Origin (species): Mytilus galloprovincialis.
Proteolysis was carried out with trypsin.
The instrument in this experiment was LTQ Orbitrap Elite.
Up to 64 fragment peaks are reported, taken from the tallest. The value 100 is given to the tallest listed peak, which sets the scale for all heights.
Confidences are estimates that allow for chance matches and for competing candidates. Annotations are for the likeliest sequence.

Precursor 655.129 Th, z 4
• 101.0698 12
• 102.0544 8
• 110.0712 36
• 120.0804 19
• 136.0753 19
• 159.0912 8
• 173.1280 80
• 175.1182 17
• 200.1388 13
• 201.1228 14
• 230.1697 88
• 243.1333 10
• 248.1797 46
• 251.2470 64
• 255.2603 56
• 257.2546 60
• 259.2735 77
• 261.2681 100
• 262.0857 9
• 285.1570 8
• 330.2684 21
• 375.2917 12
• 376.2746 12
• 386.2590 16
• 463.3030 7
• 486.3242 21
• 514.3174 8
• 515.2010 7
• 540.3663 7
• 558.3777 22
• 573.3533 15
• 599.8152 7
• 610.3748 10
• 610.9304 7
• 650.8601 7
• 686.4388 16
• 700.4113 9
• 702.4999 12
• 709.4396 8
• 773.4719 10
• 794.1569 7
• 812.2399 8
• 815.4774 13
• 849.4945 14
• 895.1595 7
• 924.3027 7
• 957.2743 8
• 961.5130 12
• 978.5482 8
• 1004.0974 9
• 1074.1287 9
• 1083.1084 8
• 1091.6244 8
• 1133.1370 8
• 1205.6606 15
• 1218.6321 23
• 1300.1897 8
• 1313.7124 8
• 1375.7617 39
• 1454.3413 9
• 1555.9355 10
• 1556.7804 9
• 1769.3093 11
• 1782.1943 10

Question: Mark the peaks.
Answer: 175.12 y1, 849.49 y4, 978.55 y5, 1091.62 y6, 1205.66 y7, 1375.76 y9, 201.12 b2, 558.38 b3, 686.44 b4, 773.47 b5, 961.51 y5-NH3, 540.37 b3-H2O, 173.13 a2, 650.86 prec-NH3(4+), 285.16 internal NIG, 573.35 internal K(tmt)QS, 101.07 immonium Q, 102.05 immonium E, 159.09 immonium W, 230.17 tag ion

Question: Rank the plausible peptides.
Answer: TVK(tmt)QSLENIGLNIEWMK(tmt)R [99%]

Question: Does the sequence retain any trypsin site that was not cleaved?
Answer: 2: after K3 and K17.

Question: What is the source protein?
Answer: Aminopeptidase (MGAL_10B019629, A0A8B6D196), residues 908 to 925.

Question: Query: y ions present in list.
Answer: y1, y4, y5, y6, y7 and y9.

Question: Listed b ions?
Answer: b2, b3, b4 and b5.